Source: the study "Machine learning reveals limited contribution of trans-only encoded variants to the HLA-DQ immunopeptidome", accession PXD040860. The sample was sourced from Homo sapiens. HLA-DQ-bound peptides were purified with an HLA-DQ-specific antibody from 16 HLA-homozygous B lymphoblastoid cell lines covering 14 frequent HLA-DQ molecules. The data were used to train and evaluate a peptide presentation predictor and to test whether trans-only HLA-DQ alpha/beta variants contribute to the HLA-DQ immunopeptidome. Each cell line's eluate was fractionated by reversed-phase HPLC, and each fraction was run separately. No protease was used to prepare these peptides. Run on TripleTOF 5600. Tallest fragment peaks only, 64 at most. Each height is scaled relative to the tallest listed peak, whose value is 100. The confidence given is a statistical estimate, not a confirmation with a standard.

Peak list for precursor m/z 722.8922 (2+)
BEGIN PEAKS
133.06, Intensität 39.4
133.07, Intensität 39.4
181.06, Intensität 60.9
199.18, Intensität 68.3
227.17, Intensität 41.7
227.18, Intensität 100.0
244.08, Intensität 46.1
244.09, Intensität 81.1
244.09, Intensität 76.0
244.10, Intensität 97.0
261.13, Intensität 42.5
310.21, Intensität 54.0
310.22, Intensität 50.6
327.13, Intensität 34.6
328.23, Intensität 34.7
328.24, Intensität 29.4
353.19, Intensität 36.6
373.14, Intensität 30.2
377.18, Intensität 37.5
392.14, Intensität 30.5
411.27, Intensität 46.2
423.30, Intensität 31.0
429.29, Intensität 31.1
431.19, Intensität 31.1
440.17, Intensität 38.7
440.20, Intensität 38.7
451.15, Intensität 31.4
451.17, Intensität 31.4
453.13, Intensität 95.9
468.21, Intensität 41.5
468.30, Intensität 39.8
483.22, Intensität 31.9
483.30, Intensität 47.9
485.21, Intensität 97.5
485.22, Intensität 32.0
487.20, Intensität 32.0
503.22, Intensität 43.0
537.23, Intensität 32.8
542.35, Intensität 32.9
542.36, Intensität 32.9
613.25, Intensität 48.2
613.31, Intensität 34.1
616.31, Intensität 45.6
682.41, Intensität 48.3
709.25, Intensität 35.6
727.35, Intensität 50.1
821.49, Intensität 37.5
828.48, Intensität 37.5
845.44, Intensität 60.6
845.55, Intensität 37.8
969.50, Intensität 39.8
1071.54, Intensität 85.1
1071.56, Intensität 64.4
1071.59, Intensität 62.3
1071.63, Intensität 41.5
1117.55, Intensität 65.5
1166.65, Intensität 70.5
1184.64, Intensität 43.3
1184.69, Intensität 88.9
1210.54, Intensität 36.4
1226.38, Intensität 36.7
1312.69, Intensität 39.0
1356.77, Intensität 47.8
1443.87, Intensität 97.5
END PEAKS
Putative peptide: IITITGTQDQIQN
Assignment confidence: near certain, 99%
Runners-up: none in contention
Calculated monoisotopic mass: 1443.7569 Da; Bonds covered: 7 of 12; Protein's organism: Homo sapiens; Neutral mass: 1443.770 Da
Fragment matches:
133.06 y1
199.18 a2
227.18 b2
244.09 y2-NH3
261.13 y2
310.21 b3-H2O
328.23 b3
423.30 b4-H2O
485.22 y4-NH3
542.36 b5
682.41 b7-H2O
727.35 y6-H2O
828.48 b8
1071.56 b10
1117.55 y10
1166.65 b11-H2O
1184.64 b11
1312.69 b12